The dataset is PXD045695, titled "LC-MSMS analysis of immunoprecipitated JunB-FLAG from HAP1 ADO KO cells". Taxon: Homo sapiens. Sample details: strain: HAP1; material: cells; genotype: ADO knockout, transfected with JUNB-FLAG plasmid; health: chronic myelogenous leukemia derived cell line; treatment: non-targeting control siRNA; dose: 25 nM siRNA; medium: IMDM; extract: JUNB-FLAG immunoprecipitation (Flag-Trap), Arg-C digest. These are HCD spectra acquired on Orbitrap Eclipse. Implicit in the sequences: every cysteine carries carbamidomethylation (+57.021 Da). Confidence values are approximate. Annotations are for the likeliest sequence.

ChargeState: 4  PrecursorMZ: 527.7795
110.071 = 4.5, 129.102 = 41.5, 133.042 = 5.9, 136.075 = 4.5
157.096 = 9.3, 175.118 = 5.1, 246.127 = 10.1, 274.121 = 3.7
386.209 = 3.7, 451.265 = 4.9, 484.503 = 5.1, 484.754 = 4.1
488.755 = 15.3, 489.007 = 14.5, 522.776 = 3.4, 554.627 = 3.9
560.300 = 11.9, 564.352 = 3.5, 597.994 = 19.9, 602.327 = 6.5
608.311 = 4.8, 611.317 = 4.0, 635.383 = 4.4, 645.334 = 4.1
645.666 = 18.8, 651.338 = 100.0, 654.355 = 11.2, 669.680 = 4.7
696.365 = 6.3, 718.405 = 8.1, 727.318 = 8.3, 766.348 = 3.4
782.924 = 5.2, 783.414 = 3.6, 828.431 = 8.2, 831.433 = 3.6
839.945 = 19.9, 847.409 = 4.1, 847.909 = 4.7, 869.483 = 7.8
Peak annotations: 651.338 = y15+++; 129.102 = a2; 839.945 = y13++; 597.994 = y14+++; 488.755 = y15++++; 489.007 = y15++++ isotope; 560.300 = y13+++; 654.355 = y10++; 246.127 = CL-CO internal; 157.096 = b2; 718.405 = y11++; 133.042 = C(cam) immonium; 782.924 = y12++; 175.118 = y1; 136.075 = Y immonium; 645.334 = b16+++; 274.121 = CL internal; 831.433 = y13-NH3++
Rank 1: GVCLNEKSYREQVKIER
Confidence: 0.99
Modified residues: only the fixed ones | Formula: C89H150N28O29S | Calculated monoisotopic mass: 2107.0844 Da | Mass error: +2.1 ppm | Bond coverage: 7 of 16 | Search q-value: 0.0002 | Protein: Insulin-like growth factor-binding protein 5 (IGFBP5, P24593) | Neutral mass: 2107.089 Da | Residues the ladder does not order: G1-V2, S8-E16